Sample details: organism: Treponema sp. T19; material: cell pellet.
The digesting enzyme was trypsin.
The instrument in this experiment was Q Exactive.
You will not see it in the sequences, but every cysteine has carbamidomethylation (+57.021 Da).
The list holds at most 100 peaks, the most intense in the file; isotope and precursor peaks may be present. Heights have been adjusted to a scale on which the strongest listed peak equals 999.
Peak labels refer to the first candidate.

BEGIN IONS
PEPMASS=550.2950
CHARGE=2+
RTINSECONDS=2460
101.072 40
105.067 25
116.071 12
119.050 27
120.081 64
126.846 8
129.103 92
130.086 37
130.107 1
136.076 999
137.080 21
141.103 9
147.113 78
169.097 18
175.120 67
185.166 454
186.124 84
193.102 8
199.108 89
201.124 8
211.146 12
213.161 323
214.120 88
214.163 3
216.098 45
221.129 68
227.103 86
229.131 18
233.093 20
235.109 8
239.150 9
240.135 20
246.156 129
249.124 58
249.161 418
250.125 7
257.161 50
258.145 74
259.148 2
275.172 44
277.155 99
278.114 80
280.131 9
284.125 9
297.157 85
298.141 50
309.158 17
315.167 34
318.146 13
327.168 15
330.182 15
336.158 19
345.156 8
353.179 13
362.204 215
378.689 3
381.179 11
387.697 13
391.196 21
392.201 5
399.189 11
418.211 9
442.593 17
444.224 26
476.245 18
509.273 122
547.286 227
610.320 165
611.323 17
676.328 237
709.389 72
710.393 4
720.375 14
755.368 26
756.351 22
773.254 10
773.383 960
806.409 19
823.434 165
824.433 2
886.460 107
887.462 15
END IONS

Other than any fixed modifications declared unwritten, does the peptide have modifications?
No modification to report.

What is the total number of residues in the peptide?
Number of residues: 9.

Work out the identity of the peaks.
147.113 → y1
275.172 → y2
362.204 → y3
509.273 → y4
610.320 → y5
709.389 → y6
823.434 → y7
277.155 → b2
391.196 → b3
129.103 → y1-18
130.086 → y1-17
257.161 → y2-18
258.145 → y2-17
806.409 → y7-17
720.375 → b6-18
249.161 → a2
186.124 → NV-28 internal
201.124 → VT internal
214.120 → NV internal
216.098 → SQ internal
221.129 → TF-28 internal
235.109 → FS internal
249.124 → TF internal
278.114 → YN internal
297.157 → NVT-18 internal
315.167 → NVT internal
318.146 → TFS-18 internal
336.158 → TFS internal
101.072 → immonium Q
120.081 → immonium F
136.076 → immonium Y
130.107 → y1-18 M+1
137.080 → immonium Y M+1
250.125 → TF internal M+1
259.148 → y2-17 M+1
392.201 → b3 M+1
611.323 → y5 M+1
710.393 → y6 M+1
824.433 → y7 M+1

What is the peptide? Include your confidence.
LYNVTFSQK
Confidence: 0.99
Lower-ranked matches: none close
Probable second peptide in the scan: LVLPEATEAR (2+), giving y1 175.120, b2 213.161, y2 246.156, y4 476.245, y5 547.286, y6 676.328, y7 773.383, y8 886.460